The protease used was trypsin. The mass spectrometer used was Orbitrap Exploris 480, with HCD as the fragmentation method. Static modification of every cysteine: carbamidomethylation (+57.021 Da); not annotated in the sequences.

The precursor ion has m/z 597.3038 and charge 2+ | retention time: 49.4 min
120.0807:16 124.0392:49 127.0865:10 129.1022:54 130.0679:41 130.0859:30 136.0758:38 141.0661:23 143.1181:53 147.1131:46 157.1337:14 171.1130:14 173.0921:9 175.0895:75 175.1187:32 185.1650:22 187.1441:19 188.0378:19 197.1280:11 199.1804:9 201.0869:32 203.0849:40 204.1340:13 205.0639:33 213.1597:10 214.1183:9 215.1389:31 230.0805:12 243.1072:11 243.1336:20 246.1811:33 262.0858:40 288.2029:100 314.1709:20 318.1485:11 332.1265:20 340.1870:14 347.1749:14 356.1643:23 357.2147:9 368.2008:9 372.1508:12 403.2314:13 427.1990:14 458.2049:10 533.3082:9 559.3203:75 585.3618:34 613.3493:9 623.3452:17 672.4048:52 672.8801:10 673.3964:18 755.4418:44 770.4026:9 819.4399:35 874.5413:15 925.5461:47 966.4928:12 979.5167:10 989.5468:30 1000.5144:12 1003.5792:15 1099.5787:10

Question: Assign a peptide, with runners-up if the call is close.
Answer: GM[Oxidation]GLM[Oxidation]IGVDLR, firm

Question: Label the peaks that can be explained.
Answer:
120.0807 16 unknown
124.0392 49 unknown
127.0865 10 unknown
129.1022 54 unknown
130.0679 41 unknown
130.0859 30 unknown
136.0758 38 unknown
141.0661 23 b2-CH4SO
143.1181 53 unknown
147.1131 46 unknown
157.1337 14 unknown
171.1130 14 unknown
173.0921 9 unknown
175.0895 75 unknown
175.1187 32 y1
185.1650 22 unknown
187.1441 19 unknown
188.0378 19 unknown
197.1280 11 unknown
199.1804 9 unknown
201.0869 32 unknown
203.0849 40 unknown
204.1340 13 unknown
205.0639 33 b2
213.1597 10 unknown
214.1183 9 unknown
215.1389 31 unknown
230.0805 12 unknown
243.1072 11 unknown
243.1336 20 unknown
246.1811 33 unknown
262.0858 40 b3
288.2029 100 y2
314.1709 20 unknown
318.1485 11 M[Oxidation]GL internal
332.1265 20 unknown
340.1870 14 unknown
347.1749 14 unknown
356.1643 23 unknown
357.2147 9 unknown
368.2008 9 unknown
372.1508 12 unknown
403.2314 13 y3
427.1990 14 unknown
458.2049 10 b5-CH4SO
533.3082 9 unknown
559.3203 75 y5
585.3618 34 unknown
613.3493 9 unknown
623.3452 17 unknown
672.4048 52 y6
672.8801 10 unknown
673.3964 18 unknown
755.4418 44 y7-CH4SO
770.4026 9 unknown
819.4399 35 y7
874.5413 15 unknown
925.5461 47 y9-CH4SO
966.4928 12 unknown
979.5167 10 unknown
989.5468 30 y9
1000.5144 12 unknown
1003.5792 15 unknown
1099.5787 10 unknown

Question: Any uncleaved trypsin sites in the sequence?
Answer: None.

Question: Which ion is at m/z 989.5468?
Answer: m/z 989.5468: y9, the last 9 residues (GLMIGVDLR), charge 1+.

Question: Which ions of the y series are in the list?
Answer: y1, y2, y3, y5, y6, y7 and y9.